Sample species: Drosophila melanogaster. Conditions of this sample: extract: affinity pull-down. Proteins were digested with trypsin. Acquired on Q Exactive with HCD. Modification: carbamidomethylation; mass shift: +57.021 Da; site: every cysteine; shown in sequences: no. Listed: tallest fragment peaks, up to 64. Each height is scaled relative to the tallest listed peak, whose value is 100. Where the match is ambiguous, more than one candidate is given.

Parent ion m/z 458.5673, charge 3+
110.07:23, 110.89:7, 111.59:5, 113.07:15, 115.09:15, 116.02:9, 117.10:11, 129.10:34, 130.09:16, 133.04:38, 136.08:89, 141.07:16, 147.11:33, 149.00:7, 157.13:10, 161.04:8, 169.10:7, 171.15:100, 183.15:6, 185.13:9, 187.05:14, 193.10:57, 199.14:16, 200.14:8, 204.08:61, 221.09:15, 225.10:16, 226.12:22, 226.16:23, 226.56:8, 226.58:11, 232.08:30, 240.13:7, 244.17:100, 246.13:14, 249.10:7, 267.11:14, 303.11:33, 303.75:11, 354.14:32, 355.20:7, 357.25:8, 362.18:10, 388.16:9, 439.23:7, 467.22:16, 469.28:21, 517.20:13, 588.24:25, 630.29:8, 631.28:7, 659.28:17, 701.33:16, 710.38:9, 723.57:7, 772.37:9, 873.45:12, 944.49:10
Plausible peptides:
* VVCAAYSHELPK 0.99
Modifications: only the fixed ones; Formula: C61H96N16O18S; Calculated monoisotopic mass: 1372.6809 Da; Intensity explained: 53%; Bond coverage: 7 of 11; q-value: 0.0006; Order taken from the database: C3-A4, S7-E9
Labelled peaks: y(1) at 147.11, y(2) at 244.17, y(3) at 357.25, y(6) at 710.38, y(7) at 873.45, y(8) at 944.49, b(2) at 199.14, y(1)-H2O at 129.10, y(1)-NH3 at 130.09, y(2)-H2O at 226.16, a(2) at 171.15, CAA internal at 303.11, SHE internal at 354.14, YSH internal at 388.16, SHEL internal at 467.22, YSHE internal at 517.20, imm H at 110.07, imm C(cam) at 133.04, imm Y at 136.08